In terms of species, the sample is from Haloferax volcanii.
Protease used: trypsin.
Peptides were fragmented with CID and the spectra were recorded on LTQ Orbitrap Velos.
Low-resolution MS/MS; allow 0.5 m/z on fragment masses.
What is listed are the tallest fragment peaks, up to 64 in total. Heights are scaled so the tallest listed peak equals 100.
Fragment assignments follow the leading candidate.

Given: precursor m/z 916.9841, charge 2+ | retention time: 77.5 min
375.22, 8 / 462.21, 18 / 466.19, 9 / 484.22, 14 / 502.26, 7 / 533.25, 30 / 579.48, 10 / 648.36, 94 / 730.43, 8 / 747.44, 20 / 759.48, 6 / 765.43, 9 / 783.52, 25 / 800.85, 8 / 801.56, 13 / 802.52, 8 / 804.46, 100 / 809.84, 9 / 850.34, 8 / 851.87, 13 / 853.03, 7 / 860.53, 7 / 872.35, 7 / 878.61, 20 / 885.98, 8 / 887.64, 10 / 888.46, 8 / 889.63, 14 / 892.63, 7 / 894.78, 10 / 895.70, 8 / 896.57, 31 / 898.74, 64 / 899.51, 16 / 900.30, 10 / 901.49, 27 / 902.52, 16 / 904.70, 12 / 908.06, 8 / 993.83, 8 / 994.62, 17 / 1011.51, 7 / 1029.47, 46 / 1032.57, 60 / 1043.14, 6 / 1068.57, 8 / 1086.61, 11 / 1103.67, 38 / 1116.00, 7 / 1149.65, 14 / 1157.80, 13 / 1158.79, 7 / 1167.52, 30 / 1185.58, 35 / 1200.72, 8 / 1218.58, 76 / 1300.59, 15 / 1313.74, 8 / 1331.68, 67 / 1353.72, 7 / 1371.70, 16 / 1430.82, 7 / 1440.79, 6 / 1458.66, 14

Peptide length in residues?
18 residues in total.

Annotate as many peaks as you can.
- y3, 375.22
- y4, 462.21
- y5, 533.25
- y6, 648.36
- y7, 747.44
- y8, 804.46
- y10, 1032.57
- y11, 1103.67
- y12, 1218.58
- y13, 1331.68
- y16++, 809.84
- b5, 502.26
- b7, 730.43
- b8, 801.56
- b10, 1029.47
- b11, 1086.61
- b12, 1185.58
- b13, 1300.59
- b14, 1371.70
- b15, 1458.66
- y9-H2O, 901.49
- y13-H2O, 1313.74
- b5-H2O, 484.22
- b8-H2O, 783.52
- b9-H2O, 896.57
- b10-H2O, 1011.51
- b11-H2O, 1068.57
- b12-H2O, 1167.52
- b14-H2O, 1353.72
- b15-H2O, 1440.79
- prec-H2O++, 908.06
- b8 isotope, 802.52
- y9-H2O isotope, 902.52

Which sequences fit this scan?
TLSTVLDALDGVDASSLR (confidence 0.99)